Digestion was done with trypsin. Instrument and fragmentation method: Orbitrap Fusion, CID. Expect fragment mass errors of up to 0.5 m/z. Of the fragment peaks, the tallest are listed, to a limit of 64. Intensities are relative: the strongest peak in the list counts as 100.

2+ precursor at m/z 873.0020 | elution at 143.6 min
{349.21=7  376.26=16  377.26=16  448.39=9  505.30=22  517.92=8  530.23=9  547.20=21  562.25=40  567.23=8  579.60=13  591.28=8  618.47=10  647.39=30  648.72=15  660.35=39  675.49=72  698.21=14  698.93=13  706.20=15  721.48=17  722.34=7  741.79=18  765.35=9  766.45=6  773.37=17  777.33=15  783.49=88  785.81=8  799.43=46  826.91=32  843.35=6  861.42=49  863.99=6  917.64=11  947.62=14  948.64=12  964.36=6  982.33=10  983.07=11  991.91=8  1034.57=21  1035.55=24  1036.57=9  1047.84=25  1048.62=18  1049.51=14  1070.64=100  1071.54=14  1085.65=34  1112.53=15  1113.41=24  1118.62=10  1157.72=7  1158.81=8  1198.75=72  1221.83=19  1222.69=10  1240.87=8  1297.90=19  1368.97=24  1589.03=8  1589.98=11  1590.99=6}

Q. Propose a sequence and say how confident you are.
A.
1. [TMT6plex]-FAGGIPAIEIPQFR | near certain, 99%

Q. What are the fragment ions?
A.
- 547.20: y4
- 660.35: y5
- 1070.64: y9
- 1240.87: y11
- 1297.90: y12
- 1368.97: y13
- 377.26: b1
- 448.39: b2
- 505.30: b3
- 562.25: b4
- 675.49: b5
- 843.35: b7
- 1085.65: b9
- 1198.75: b10
- 530.23: y4-NH3
- 349.21: a1
- 647.39: a5
- 863.99: prec-H2O²⁺
- 1071.54: y9 13C

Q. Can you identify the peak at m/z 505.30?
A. The ion b3 gives the peak at m/z 505.30; it corresponds to the first 3 residues (FAG), charge 1+.